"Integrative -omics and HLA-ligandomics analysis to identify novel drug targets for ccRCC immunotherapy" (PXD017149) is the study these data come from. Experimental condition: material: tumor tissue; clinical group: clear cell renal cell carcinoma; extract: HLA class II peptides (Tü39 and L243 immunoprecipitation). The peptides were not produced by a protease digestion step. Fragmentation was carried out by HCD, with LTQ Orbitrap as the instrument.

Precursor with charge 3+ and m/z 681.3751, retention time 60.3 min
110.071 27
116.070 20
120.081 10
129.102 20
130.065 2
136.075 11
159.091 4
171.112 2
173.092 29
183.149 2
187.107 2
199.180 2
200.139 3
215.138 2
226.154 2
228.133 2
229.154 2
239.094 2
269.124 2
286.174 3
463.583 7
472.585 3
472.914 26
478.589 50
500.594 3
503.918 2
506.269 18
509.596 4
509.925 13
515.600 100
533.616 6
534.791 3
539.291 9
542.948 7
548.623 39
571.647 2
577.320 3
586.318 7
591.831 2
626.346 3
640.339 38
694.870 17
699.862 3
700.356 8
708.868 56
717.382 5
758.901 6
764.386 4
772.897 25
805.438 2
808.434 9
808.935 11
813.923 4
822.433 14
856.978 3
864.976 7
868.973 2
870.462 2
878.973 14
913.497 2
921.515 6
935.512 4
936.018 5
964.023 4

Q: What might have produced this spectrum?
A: ERPRLWVMPNHQVLLGP (very high)

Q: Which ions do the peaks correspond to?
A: 110.071 immonium H, 116.070 y1, 159.091 immonium W, 173.092 y2, 269.124 b2-NH3, 286.174 y3, 534.791 b8(2+), 640.339 b10(2+), 699.862 b11-H2O(2+), 700.356 b11-NH3(2+), 708.868 b11(2+), 764.386 b12-NH3(2+), 772.897 b12(2+), 813.923 b13-NH3(2+), 822.433 b13(2+), 870.462 b14-NH3(2+), 878.973 b14(2+), 935.512 b15(2+), 936.018 b15(2+) isotope, 964.023 b16(2+)

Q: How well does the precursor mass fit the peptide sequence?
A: The computed m/z is 681.3754; the error is therefore -0.4 ppm.

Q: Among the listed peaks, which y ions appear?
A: y1, y2 and y3.

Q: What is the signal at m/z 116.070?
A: At m/z 116.070 the ion is y1, which denotes the last residue (P), charge 1+.

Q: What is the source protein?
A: Proline-rich acidic protein 1 (PRAP1, Q96NZ9), residues 124 to 140.